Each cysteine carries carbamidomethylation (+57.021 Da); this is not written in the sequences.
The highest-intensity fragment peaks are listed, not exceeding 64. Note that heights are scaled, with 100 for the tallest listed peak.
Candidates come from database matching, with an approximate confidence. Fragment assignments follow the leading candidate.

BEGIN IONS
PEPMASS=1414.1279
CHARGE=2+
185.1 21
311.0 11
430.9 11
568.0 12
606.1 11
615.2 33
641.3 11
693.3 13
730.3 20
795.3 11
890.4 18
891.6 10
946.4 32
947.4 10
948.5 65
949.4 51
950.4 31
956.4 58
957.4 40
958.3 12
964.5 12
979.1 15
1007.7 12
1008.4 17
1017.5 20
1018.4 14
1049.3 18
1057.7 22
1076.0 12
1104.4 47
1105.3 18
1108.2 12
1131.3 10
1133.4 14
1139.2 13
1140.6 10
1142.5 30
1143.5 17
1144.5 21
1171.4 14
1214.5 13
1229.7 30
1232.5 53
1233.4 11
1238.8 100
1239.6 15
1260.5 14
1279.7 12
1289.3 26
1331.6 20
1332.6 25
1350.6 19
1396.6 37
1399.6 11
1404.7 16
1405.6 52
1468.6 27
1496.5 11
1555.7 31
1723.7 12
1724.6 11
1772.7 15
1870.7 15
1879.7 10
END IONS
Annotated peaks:
- y1, 185.1
- y5, 615.2
- y6, 730.3
- y8, 946.4
- y9, 1017.5
- y10, 1104.4
- y11, 1232.5
- y12, 1331.6
- y13, 1468.6
- y14, 1555.7
- y18++, 979.1
- y19++, 1007.7
- y23++, 1238.8
- y24++, 1289.3
- y25++, 1332.6
- b14, 1496.5
- b16, 1723.7
- y11-H2O, 1214.5
- y8 isotope, 947.4
- y9 isotope, 1018.4
- y10 isotope, 1105.3
- y11 isotope, 1233.4
- b16 isotope, 1724.6
Likeliest peptide: YSTPTYTGGQSESHVQSASEDTVTER(+10) (confidence 99%)
Molecular formula: C110[13C]6H177N29[15N]4O49
Monoisotopic mass: 2826.2456 Da
Precursor error: -1.5 ppm
Intensity explained: 41%
Cleavages seen: 15 of 25
Protein: tRNA (guanine(27)-N(2))-dimethyltransferase (TRMT1L, Q7Z2T5)
Location: 691-716
Taxon: Homo sapiens
Precursor neutral mass: 2826.241 Da
Residues whose order the peaks leave open: P4-T7, G9-E12, S19-E20, T22-E25

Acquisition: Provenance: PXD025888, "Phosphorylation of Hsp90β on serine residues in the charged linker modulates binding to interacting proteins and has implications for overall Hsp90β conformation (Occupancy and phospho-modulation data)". The sample was prepared from Homo sapiens. MS/MS acquired on Orbitrap Fusion. Fragment m/z values are accurate only to about 0.5.